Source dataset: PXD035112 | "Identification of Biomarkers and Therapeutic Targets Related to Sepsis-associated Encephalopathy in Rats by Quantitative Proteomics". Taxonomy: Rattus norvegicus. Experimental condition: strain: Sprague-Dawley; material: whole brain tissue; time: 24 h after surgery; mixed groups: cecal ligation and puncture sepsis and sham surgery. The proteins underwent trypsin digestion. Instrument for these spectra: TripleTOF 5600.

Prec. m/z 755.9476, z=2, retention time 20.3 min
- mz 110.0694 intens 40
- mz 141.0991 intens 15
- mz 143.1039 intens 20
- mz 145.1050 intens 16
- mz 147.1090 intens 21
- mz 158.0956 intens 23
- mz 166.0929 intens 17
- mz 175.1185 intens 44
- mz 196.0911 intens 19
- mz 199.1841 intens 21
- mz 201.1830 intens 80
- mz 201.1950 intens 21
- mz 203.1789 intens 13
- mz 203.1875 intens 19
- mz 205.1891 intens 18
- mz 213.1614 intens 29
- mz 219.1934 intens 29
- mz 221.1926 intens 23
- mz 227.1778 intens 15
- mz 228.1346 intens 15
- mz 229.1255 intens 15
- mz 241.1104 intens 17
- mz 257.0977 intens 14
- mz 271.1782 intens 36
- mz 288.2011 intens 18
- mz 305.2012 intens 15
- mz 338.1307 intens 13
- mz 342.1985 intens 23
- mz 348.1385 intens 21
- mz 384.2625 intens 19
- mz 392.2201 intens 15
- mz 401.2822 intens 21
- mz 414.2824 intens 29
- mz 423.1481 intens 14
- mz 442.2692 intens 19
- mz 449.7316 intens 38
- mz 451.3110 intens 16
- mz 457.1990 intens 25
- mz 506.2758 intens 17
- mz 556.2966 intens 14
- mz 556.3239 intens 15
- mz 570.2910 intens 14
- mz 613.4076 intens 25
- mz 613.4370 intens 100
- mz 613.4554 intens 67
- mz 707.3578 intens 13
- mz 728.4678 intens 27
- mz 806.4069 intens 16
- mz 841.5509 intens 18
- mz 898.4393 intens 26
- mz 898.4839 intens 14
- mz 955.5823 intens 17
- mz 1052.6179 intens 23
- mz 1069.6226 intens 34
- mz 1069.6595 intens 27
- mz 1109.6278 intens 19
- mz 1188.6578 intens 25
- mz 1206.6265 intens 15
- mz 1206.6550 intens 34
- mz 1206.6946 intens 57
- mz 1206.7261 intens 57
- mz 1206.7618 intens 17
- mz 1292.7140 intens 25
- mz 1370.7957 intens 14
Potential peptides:
1) (itraq8)-HNNLDLVIIR (99%)
Modifications: an iTRAQ 8-plex tag on the N-terminus | Elemental formula: C60[13C]7H115N20[15N]O18 | Theoretical neutral mass: 1509.8934 Da | Error: -8.4 ppm | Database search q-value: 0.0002 | Protein: Isocitrate dehydrogenase [NAD] subunit beta, mitochondrial (Idh3B, Q68FX0) | Observed mass: 1509.881 Da | Order taken from the database: none
Peaks accounted for:
y5 613.4370
b8-NH3 1206.6946
y1 175.1185
Imm-H 110.0694
b5++ 449.7316
y2-NH3 271.1782
y9 1069.6226
a1 414.2824
y6 728.4678
int. NNLD 457.1990
int. LDL 342.1985
y9-NH3 1052.6179
y3 401.2822
y3-NH3 384.2625
b1 442.2692
y2 288.2011
y7 841.5509
b6++ 506.2758
y8 955.5823
b2 556.3239
b5 898.4839